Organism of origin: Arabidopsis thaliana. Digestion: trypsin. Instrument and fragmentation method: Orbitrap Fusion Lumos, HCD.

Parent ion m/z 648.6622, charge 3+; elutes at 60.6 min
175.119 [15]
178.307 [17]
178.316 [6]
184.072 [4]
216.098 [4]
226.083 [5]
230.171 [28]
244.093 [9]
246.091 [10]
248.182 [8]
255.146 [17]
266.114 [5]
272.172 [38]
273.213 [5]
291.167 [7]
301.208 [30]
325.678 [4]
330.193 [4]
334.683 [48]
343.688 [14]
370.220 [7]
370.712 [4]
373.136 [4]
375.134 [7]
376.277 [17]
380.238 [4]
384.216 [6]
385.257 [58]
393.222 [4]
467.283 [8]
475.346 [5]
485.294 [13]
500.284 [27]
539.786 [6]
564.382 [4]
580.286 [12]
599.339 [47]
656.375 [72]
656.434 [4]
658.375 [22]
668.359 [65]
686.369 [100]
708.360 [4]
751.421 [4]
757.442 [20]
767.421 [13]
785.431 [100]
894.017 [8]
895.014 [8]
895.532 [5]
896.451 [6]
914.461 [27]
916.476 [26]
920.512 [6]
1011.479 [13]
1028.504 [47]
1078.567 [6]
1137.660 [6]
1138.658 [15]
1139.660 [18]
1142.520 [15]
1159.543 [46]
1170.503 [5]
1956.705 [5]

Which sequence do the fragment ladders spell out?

Converting the precursor at m/z 648.6622 (3+) to neutral mass gives 1942.965 Da.

For the y series, read from the C-terminus and start from water plus a proton (19.018):
y1 175.119: +156.101 = R
y2 272.172: +97.053 = P
y3 385.257: +113.085 = L/I
y4 500.284: +115.027 = D
y? 656.375: +156.091 = a gap that could be R, or G + V
y? 914.461: +258.086 = maybe E + E
y? 1028.504: +114.043 = N
Gap from the last y ion to MH+: 915.47 = an open gap

b ladder, starting at 1.007 for a proton, read from the N-terminus:
b1 301.208: +300.201 = A with the terminal +229.16
b3 485.294: +184.086 = a gap that could be P + S
b4 599.339: +114.045 = N
b5 686.369: +87.030 = S
b6 785.431: +99.062 = V
b7 916.476: +131.045 = M

Partial sequence: (+229.16)-A(184.086 Da)NSVMN(258.086 Da)(156.091 Da)DLPR. I and L are not distinguished.

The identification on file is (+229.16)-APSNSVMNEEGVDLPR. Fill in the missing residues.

Gap 184.086 -> PS (184.085)
Gap 258.086 -> EE (258.085)
Gap 156.091 -> GV (156.090)
The whole peptide comes to 1942.962 Da, against 1942.965 measured.

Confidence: 99%
Ions assigned:
ion	m/z
y1	175.119
int. NE-CO	216.098
int. NE-H2O	226.083
intact tag	230.171
int. NE	244.093
int. MN	246.091
y2-NH3	255.146
y2	272.172
a1	273.213
b1	301.208
int. NEE	373.136
int. MNE	375.134
y3	385.257
b3-H2O	467.283
b3	485.294
y4	500.284
b4	599.339
y6	656.375
a5	658.375
b5-H2O	668.359
b5	686.369
a6	757.442
b6-H2O	767.421
b6	785.431
y8-H2O	896.451
y8	914.461
b7	916.476
y9-NH3	1011.479
y9	1028.504